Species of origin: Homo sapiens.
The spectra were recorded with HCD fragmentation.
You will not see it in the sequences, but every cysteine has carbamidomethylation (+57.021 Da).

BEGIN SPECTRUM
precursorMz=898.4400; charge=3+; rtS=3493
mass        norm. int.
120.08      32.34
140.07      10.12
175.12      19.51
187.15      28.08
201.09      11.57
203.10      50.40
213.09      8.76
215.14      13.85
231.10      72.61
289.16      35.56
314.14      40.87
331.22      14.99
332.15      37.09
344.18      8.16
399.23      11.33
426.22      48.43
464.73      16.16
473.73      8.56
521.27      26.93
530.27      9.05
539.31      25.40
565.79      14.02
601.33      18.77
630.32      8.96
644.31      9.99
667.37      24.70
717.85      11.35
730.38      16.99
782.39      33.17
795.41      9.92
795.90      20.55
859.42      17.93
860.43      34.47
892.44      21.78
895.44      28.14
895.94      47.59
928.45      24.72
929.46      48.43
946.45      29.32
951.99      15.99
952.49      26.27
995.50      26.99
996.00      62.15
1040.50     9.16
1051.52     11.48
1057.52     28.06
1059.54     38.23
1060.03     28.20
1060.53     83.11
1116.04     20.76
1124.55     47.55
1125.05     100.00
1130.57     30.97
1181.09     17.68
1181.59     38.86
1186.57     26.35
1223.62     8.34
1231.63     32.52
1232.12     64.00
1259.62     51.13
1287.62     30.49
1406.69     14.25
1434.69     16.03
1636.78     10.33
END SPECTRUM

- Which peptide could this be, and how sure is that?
  RTETIEESLAEFTEQFN(+0.98)QLHNR - high; or RTETIEESLAEFTEQFNQ(+0.98)LHNR - very low

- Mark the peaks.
    120.08 imm F
  175.12 y_1+
  187.15 internal TI-CO
  201.09 internal AE
  203.10 internal TE-CO
  213.09 internal TE-H2O
  215.14 internal TI
  231.10 internal TE
  289.16 y_2+
  314.14 internal TET-H2O
  332.15 internal TET
  344.18 internal ETI
  426.22 y_3+
  464.73 b_8-H2O++
  473.73 b_8++
  521.27 b_9-H2O++
  530.27 b_9++
  539.31 y_4+
  565.79 b_10++
  601.33 b_5+
  630.32 b_11++
  644.31 y_10++
  667.37 y_5+
  717.85 y_11++
  730.38 b_6+
  782.39 y_6+
  859.42 b_7+
  892.44 prec-H2O+++
  928.45 b_8-H2O+
  929.46 y_7+
  946.45 b_8+
  1040.50 y_8-NH3+
  1057.52 y_8+
  1059.54 b_9+
  1130.57 b_10+
  1186.57 y_9+
  1231.63 a_11+
  1259.62 b_11+
  1287.62 y_10+
  1406.69 b_12+
  1434.69 y_11+
  1636.78 b_14+

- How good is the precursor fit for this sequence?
  The computed m/z is 898.4316; the error is therefore +9.4 ppm.